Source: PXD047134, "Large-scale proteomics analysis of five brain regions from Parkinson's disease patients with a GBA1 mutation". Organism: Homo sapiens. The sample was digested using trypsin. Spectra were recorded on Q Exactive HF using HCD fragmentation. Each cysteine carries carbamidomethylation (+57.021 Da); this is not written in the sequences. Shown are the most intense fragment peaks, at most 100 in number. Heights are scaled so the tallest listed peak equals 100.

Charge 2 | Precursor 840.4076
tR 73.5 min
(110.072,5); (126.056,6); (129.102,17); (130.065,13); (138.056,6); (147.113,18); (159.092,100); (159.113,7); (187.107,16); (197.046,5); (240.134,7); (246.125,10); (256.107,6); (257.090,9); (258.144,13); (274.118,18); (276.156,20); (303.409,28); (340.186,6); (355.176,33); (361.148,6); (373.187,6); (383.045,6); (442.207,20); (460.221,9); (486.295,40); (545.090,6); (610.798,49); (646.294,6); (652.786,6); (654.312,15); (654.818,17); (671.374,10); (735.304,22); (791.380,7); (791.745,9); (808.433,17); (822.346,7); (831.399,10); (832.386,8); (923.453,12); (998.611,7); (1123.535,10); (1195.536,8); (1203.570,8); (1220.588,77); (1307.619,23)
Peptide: VSWSPAEDHNAPIEK
Reliability: very high, 99%
Mods: none
Molecular formula: C74H110N20O25
Monoisotopic mass: 1678.7951 Da
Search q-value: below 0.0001
Source protein: Neural cell adhesion molecule L1 (L1CAM, P32004)
Position in protein: 633-647
Taxon: Homo sapiens
Neutral mass: 1678.801 Da
Order not fixed by the main ion series: V1-S2, A6-E7, N10-A11
Explained peaks: y1 +K at 147.11, y2 +E at 276.16, y4 +PI at 486.30, y6 +NA at 671.37, y7 +H at 808.43, y8 +D at 923.45, y10 +AE at 1123.54, y11 +P at 1220.59, y11++ at 610.80, y12 +S at 1307.62, y12++ at 654.31, b2 +VS at 187.11, b3 +W at 373.19, b4 +S at 460.22, b12++ at 646.29, y1-H2O at 129.10, y2-H2O at 258.14, y11-NH3 at 1203.57, b3-H2O at 355.18, b4-H2O at 442.21, a2 at 159.11, precursor-H2O++ at 831.40, int. SW-CO at 246.13, int. SW-H2O at 256.11, int. SW at 274.12, int. PIE at 340.19, int. SWS at 361.15, imm. H at 110.07, imm. W at 159.09, y12++ iso1 at 654.82